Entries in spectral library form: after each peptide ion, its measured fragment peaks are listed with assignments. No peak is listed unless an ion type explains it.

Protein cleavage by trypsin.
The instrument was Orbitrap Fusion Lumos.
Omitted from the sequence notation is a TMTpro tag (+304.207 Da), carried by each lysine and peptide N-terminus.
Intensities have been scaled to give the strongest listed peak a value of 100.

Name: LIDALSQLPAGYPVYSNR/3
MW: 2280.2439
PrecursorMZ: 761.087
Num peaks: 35
169.097 4 int(PA)
216.097 8 int(SQ)
226.118 8 int(PAG)
272.133 1 y2-NH3
289.161 2 y2
305.214 4 cleaved tag
368.192 2 y6++
376.193 3 y3
389.181 5 int(PAGY)
390.303 2 a1
418.297 13 b1
522.228 2 y4-NH3
531.381 8 b2
539.255 6 y4
562.278 4 y10++
585.301 2 int(PAGYPV)
638.325 2 y5
646.408 39 b3
689.449 3 a4
717.445 78 b4
718.351 4 y6-NH3
735.376 38 y6
830.528 21 b5
898.441 6 y7
899.548 12 b6-H2O
917.560 10 b6
955.460 18 y8
1026.494 12 y9
1027.606 8 b7-H2O
1045.619 14 b7
1105.535 4 y10-H2O
1106.528 5 y10-NH3
1123.548 100 y10
1158.697 5 b8
1236.633 5 y11
Chance of being right: 0.99

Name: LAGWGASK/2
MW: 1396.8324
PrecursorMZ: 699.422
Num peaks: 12
305.215 47 cleaved tag
390.306 24 a1
418.299 93 b1
451.319 100 y1
489.337 50 b2
538.354 30 y2
546.359 24 b3
666.412 35 y4
789.460 18 b5
860.496 28 b6
909.520 25 y6
980.555 25 y7
Chance of being right: 0.99

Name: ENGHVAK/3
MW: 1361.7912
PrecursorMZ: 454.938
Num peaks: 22
110.071 54 immonium H
209.140 3 int(HV-CO)
237.135 1 int(HV)
305.214 6 cleaved tag
363.181 2 b4-NH3++
371.693 42 b4++
379.746 3 y4++
406.262 2 a1
421.227 4 b5++
434.257 12 b1
451.320 25 y1
520.306 3 a2
522.357 73 y2
548.299 16 b2
577.326 9 a3
587.312 2 b3-H2O
605.320 100 b3
621.425 31 y3
714.384 5 a4
742.379 11 b4
813.453 1 a5
841.452 2 b5
Chance of being right: 0.99

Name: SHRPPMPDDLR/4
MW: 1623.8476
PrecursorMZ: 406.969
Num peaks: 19
110.071 8 immonium H
175.119 16 y1
229.140 11 b3+++
261.491 76 b4+++
288.202 100 y2
305.214 15 cleaved tag
308.158 15 y5++
328.114 14 int(PDD)
343.207 46 b3++
391.733 92 b4++
403.229 24 y3
440.258 5 b5++
505.780 20 b6++
518.256 27 y4
597.301 4 y5-H2O
598.281 7 y5-NH3
615.308 65 y5
668.378 3 b3-NH3
685.405 2 b3
Chance of being right: 0.99